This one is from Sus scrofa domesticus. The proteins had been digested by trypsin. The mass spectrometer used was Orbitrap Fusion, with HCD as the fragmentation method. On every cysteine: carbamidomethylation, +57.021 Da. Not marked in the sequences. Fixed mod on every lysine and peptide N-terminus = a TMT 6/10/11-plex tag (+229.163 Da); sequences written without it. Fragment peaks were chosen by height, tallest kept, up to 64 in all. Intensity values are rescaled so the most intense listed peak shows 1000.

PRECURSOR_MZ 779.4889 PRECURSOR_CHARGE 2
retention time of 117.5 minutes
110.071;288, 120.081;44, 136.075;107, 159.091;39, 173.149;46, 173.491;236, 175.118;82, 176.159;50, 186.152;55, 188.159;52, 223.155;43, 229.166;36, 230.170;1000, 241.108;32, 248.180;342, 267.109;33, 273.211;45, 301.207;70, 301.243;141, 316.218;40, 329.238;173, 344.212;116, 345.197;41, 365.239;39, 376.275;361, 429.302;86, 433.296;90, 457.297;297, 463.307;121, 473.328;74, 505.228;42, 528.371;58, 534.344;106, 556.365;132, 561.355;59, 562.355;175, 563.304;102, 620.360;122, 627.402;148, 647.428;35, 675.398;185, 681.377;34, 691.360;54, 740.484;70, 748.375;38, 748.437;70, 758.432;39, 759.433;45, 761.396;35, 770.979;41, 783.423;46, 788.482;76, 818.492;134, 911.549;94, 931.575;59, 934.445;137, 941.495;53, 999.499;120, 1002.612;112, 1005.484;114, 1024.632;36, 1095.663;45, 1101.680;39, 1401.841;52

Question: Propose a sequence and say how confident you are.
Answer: VQVALGNIASK, probability 99%

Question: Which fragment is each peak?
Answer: {"y1": 376.275, "y2": 463.307, "y3": 534.344, "y4": 647.428, "y6": 818.492, "y7": 931.575, "y8": 1002.612, "y9": 1101.680, "b1": 329.238, "b2": 457.297, "b3": 556.365, "b4": 627.402, "b5": 740.484, "b7": 911.549, "b8": 1024.632, "b9": 1095.663, "a1": 301.243, "a2": 429.302, "a3": 528.371, "parent-NH3++": 770.979, "cleaved tag": 230.170}

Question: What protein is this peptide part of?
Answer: Dynactin subunit 3 (DCTN3, F1SEC0), residues 40 to 50; it is shared, with other genes numbering 7.